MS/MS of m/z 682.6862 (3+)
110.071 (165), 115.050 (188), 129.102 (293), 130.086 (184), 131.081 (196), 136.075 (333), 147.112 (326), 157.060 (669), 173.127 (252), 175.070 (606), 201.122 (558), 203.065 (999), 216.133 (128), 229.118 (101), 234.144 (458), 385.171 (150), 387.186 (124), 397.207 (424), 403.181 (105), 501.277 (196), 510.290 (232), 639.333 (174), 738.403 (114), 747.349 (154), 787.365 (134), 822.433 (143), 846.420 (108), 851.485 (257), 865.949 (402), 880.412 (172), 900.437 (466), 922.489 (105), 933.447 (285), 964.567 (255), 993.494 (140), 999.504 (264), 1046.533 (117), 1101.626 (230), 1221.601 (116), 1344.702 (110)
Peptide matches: {"SDLSADINEHLIVELYSK": "99%"}
Mods: none
Formula: C90H144N22O32
Calculated mass: 2045.0317 Da
Mass error: +2.5 ppm
Bonds covered: 13 of 17
Protein: Small ribosomal subunit protein uS4 (rpsD, P0A7W0)
Measured neutral mass: 2045.037 Da
What each peak is:
ion	m/z
y1	147.112
y2	234.144
y3	397.207
y4	510.290
y5	639.333
y6	738.403
y7	851.485
y8	964.567
y9	1101.626
y11	1344.702
y14^2+	822.433
y15^2+	865.949
y16^2+	922.489
b2	203.065
b4	403.181
y1-H2O	129.102
y1-NH3	130.086
y2-H2O	216.133
b4-H2O	385.171
a2	175.070
LS-CO internal	173.127
LS internal	201.122
DL internal	229.118
DLSA internal	387.186
imm(H)	110.071
imm(Y)	136.075

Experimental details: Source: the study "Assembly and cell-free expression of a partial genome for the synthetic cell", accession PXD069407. Sample details: material: cell-free expression reaction (PURE system); time: 16 h at 37 °C; extract: tryptic digest. Enzymatic digestion was performed using trypsin. MS instrument: Q Exactive.